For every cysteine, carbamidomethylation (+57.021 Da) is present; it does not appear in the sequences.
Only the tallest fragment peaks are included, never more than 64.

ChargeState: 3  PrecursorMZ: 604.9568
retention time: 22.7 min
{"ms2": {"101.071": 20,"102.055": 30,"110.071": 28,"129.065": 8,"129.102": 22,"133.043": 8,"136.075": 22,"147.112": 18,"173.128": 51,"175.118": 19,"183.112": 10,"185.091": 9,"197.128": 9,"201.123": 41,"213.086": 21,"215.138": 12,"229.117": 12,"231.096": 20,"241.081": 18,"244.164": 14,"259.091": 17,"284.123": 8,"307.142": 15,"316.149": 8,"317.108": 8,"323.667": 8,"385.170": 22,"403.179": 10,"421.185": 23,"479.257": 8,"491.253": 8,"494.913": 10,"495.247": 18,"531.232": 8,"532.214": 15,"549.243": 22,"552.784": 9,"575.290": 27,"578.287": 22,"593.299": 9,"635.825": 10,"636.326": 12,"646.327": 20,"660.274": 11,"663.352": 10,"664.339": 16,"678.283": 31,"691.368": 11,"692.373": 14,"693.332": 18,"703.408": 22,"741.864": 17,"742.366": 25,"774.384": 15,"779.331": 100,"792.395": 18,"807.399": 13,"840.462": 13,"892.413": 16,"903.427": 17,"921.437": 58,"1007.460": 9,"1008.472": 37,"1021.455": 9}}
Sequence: EVLHNAQEITEQNCK [99%]
PTMs: only the fixed ones
Error: +0.7 ppm
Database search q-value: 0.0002
From protein: Centrosomal protein of 164 kDa-like (LOC116293618, A0A6P8HMI9)
Residues: 177-191
Neutral mass: 1811.849 Da
Order not shown by the fragments: E1-V2, L3-H4
What each peak is: 147.112 (y1); 307.142 (y2); 421.185 (y3); 549.243 (y4); 678.283 (y5); 779.331 (y6); 892.413 (y7); 1021.455 (y8); 229.117 (b2); 479.257 (b4); 593.299 (b5); 664.339 (b6); 792.395 (b7); 921.437 (b8); 129.102 (y1-H2O); 531.232 (y4-H2O); 532.214 (y4-NH3); 660.274 (y5-H2O); 575.290 (b5-H2O); 646.327 (b6-H2O); 323.667 (b6-H2O++); 774.384 (b7-H2O); 903.427 (b8-H2O); 102.055 (a1); 201.123 (a2); 197.128 (IT-H2O internal); 213.086 (TE-H2O internal); 215.138 (IT internal); 231.096 (TE internal); 101.071 (imm. Q); 110.071 (imm. H); 133.043 (imm. C(cam))

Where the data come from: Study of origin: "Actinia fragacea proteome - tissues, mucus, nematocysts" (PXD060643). organism=Actinia fragacea. Sample details: extract: SDT buffer protein extract, trypsin digest. The protease here was trypsin. Spectra were acquired on Q Exactive HF.